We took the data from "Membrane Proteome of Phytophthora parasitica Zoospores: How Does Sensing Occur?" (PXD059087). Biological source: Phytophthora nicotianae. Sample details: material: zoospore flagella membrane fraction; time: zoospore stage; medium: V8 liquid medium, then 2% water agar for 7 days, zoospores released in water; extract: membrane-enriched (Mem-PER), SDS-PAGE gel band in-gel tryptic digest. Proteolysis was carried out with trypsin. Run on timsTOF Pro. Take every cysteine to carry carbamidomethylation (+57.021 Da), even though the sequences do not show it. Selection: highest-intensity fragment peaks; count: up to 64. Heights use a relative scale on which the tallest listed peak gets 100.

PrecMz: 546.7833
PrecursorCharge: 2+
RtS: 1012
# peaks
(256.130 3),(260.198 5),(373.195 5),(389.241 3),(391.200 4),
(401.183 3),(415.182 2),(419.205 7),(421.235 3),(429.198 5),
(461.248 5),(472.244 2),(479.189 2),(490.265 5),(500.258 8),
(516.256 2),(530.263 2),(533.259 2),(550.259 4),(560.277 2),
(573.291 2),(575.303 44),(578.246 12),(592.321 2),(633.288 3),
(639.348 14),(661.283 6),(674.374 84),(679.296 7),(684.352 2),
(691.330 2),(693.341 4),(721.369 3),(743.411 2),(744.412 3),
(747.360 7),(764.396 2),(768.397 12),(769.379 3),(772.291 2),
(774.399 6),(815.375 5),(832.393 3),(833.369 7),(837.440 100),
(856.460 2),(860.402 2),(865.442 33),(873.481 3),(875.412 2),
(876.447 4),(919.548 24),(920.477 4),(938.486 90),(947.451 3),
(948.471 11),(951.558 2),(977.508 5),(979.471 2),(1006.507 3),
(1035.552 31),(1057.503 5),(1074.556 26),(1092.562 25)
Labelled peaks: 256.130 = b3, 260.198 = y2, 389.241 = y3, 401.183 = b4-H2O, 415.182 = internal VDAE, 429.198 = internal DAEI, 575.303 = y5, 633.288 = b6, 674.374 = y6, 833.369 = b8, 837.440 = y7, 920.477 = y8-H2O, 938.486 = y8, 1092.562 = precursor
Call: GPTYVDAEIK
Posterior probability: 99%
Mods: none
Calculated monoisotopic mass: 1091.5499 Da
Intensity explained: 55%
Bond coverage: 7 of 9
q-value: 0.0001
Precursor neutral mass: 1091.552 Da